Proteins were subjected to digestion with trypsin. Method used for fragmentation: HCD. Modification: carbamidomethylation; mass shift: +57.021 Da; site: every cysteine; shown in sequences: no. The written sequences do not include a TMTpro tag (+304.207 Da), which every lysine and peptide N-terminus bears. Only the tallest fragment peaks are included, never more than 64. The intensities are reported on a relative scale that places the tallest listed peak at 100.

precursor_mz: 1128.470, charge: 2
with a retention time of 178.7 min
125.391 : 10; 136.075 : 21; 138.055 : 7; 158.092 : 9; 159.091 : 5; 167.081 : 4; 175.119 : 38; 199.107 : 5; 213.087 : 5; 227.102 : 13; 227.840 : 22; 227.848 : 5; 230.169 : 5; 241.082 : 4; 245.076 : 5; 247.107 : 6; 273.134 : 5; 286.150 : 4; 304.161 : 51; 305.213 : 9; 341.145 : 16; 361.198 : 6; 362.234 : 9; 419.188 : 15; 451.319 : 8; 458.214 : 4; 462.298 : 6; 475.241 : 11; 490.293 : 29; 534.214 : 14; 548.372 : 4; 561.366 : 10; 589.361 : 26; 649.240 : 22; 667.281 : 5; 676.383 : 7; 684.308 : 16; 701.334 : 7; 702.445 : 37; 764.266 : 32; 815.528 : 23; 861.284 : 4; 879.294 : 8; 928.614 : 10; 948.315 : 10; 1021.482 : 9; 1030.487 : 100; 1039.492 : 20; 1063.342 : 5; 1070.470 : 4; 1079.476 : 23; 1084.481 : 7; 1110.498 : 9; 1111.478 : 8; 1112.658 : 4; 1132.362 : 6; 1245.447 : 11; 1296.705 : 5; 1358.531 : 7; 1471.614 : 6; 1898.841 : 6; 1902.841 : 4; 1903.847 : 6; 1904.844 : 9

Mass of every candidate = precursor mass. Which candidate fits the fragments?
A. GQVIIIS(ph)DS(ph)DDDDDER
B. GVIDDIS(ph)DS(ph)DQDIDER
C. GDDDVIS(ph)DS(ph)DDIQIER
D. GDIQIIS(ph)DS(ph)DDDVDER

Answer: A, GQVIIIS(ph)DS(ph)DDDDDER.

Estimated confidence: firm, 99%
Labelled peaks:
- 304.16: y2
- 175.12: y1
- 702.45: b4
- 764.27: y6
- 490.29: b2
- 589.36: b3
- 815.53: b5
- 1079.48: parent-H3PO4++
- 649.24: y5
- 419.19: y3
- 534.21: y4
- 928.61: b6
- 948.32: y8-H3PO4
- 561.37: a3
- 158.09: y1-NH3
- 362.23: b1
- 305.21: whole tag
- 879.29: y7
- 462.30: a2
- 245.08: internal DE
- 1063.34: y9-H3PO4
- 1112.66: b8-H3PO4
- 286.15: y2-H2O
- 861.28: y7-H2O